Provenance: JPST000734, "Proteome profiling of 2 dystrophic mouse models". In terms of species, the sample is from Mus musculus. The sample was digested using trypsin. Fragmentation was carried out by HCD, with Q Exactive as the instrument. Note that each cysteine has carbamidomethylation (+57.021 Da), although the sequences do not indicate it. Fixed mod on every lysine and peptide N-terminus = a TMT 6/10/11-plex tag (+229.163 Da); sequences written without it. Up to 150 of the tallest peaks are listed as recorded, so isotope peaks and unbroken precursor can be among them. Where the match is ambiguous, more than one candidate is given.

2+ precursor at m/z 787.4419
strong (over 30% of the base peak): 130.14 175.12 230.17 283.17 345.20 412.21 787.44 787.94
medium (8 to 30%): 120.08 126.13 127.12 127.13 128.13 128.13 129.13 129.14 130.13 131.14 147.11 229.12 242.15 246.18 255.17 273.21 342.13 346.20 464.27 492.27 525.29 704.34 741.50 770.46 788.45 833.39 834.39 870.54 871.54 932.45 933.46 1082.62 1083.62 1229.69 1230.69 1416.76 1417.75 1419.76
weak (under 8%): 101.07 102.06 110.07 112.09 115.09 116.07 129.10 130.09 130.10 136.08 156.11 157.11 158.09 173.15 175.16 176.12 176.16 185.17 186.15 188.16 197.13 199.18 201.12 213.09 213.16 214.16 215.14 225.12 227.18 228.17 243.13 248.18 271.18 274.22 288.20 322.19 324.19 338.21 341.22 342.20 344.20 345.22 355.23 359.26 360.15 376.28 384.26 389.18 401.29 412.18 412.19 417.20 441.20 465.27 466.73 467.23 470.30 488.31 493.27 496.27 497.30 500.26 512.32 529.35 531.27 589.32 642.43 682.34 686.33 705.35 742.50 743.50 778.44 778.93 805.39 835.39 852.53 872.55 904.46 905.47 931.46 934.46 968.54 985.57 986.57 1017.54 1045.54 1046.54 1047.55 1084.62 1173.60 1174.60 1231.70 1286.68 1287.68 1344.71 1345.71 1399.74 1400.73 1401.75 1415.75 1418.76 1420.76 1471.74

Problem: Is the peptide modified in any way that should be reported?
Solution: Nope.

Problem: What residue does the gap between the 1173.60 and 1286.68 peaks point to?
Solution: Gap: 113.08 | Match: leucine or isoleucine (L/I) | Residue mass: 113.08

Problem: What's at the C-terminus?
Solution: Arginine, i.e. R.

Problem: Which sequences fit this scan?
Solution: DFPDEVLQLIR
How sure: 99%

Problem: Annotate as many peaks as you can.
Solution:
  101.07 imm(Q)
  102.06 imm(E)
  112.09 imm(R-NH3)
  120.08 imm(F)
  126.13 tag reporter
  127.12 tag reporter
  127.13 tag reporter
  128.13 tag reporter
  128.13 tag reporter
  129.13 tag reporter
  129.14 tag reporter
  130.13 tag reporter
  130.14 tag reporter
  131.14 tag reporter
  157.11 y1-H2O+
  158.09 y1-NH3+
  175.12 y1+
  176.12 y1+ iso1
  185.17 internal VL-CO
  199.18 internal LI-CO
  201.12 internal EV-CO
  213.09 internal PD
  213.16 internal VL
  214.16 internal LQ-CO
  227.18 internal LI
  229.12 internal EV
  230.17 whole tag
  242.15 internal LQ
  271.18 y2-NH3+
  288.20 y2+
  324.19 internal EVL-H2O
  341.22 internal VLQ
  342.13 internal PDE
  342.20 internal EVL
  345.20 b1+
  346.20 b1+ iso1
  355.23 internal LQL
  360.15 internal FPD
  384.26 y3-NH3+
  401.29 y3+
  441.20 internal PDEV
  464.27 a2+
  465.27 a2+ iso1
  492.27 b2+
  493.27 b2+ iso1
  512.32 y4-NH3+
  529.35 y4+
  589.32 b3+
  642.43 y5+
  682.34 internal PDEVLQ
  686.33 b4-H2O+
  704.34 b4+
  705.35 b4+ iso1
  741.50 y6+
  742.50 y6+ iso1
  743.50 y6+ iso2
  778.44 prec-H2O++
  778.93 prec-NH3++
  787.44 prec++
  787.94 prec++ iso1
  788.45 prec++ iso2
  805.39 a5+
  833.39 b5+
  834.39 b5+ iso1
  835.39 b5+ iso2
  852.53 y7-H2O+
  870.54 y7+
  871.54 y7+ iso1
  872.55 y7+ iso2
  904.46 a6+
  905.47 a6+ iso1
  932.45 b6+
  933.46 b6+ iso1
  934.46 b6+ iso2
  968.54 y8-NH3+
  985.57 y8+
  986.57 y8+ iso1
  1017.54 a7+
  1045.54 b7+
  1046.54 b7+ iso1
  1047.55 b7+ iso2
  1082.62 y9+
  1083.62 y9+ iso1
  1084.62 y9+ iso2
  1173.60 b8+
  1174.60 b8+ iso1
  1229.69 y10+
  1230.69 y10+ iso1
  1231.70 y10+ iso2
  1286.68 b9+
  1287.68 b9+ iso1

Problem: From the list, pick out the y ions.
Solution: y1, y2, y3, y4, y5, y6, y7, y8, y9 and y10.

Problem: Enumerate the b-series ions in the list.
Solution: b1, b2, b3, b4, b5, b6, b7, b8 and b9.